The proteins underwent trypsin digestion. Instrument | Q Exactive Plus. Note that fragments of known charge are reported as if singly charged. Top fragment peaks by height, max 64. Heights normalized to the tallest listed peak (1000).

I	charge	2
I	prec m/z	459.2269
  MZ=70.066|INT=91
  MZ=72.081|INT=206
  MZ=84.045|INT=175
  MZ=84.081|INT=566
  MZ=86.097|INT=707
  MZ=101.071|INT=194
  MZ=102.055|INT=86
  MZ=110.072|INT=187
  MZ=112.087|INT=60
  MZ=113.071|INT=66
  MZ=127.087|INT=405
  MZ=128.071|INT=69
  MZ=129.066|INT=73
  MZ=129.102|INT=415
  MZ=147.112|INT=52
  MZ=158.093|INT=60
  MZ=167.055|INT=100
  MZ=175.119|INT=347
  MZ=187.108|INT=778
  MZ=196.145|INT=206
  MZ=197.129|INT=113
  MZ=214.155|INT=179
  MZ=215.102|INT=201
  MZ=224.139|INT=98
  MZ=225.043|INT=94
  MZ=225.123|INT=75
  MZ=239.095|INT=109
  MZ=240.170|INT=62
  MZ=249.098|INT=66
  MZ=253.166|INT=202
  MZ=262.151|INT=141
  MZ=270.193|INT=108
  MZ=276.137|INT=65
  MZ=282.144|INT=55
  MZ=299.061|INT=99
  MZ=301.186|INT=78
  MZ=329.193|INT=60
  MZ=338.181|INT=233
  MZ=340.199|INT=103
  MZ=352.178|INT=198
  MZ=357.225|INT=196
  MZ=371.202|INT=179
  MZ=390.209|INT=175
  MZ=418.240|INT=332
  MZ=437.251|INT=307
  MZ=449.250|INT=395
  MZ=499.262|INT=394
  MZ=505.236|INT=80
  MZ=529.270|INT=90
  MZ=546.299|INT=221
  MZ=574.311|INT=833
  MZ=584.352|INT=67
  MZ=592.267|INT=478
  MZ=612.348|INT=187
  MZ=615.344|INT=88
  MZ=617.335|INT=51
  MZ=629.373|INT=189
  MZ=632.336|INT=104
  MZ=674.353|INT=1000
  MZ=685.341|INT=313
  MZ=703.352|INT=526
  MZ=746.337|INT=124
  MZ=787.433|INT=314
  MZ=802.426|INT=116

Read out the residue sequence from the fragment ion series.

For the precursor at m/z 459.2269 in charge state 2+, the neutral mass is 916.439 Da.

The y ladder begins at 19.018 (water plus a proton) and is read from the C-terminus:
y1 175.119: +156.101 = R
y2 338.181: +163.062 = Y
y3 437.251: +99.070 = V
y4 574.311: +137.060 = H
y5 703.352: +129.041 = E
y6 802.426: +99.074 = V
Last y ion to whole peptide (MH+): 115.02 = D

We match the spectrum to DVEHVYR, calculated mass 916.440 Da.

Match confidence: firm
Annotated peaks:
72.08	Imm-V
84.05	Imm-E-H2O
102.06	Imm-E
110.07	Imm-H
112.09	Imm-R-NH3
158.09	y1-NH3
175.12	y1
187.11	a2
215.10	b2
338.18	y2
352.18	y5++
437.25	y3
574.31	y4
685.34	y5-H2O
703.35	y5
802.43	y6